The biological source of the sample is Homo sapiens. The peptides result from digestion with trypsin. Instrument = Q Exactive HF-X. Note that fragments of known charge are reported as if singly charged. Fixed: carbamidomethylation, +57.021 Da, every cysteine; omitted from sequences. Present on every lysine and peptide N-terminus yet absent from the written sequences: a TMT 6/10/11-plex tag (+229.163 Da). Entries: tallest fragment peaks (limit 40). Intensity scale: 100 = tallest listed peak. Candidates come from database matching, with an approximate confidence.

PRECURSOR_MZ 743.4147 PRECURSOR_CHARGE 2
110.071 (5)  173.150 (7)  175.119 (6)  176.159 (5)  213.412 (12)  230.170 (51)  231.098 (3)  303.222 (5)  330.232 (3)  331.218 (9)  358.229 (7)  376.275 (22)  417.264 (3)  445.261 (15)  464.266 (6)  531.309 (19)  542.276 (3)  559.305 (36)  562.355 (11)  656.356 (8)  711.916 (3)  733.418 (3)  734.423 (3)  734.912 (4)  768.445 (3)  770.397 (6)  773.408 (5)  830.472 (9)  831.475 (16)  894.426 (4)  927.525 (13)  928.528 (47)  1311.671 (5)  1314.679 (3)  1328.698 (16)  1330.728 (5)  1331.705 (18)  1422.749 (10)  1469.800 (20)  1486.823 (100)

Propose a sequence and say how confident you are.
TNNPPGNWK [firm, 99%]

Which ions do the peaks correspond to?
* 230.170 = whole tag
* 303.222 = a1
* 331.218 = b1
* 376.275 = y1
* 417.264 = a2
* 445.261 = b2
* 464.266 = y6++
* 531.309 = a3
* 542.276 = b3-NH3
* 559.305 = b3
* 562.355 = y2
* 656.356 = b4
* 733.418 = y4
* 830.472 = y5
* 927.525 = y6

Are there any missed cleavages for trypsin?
Zero missed sites.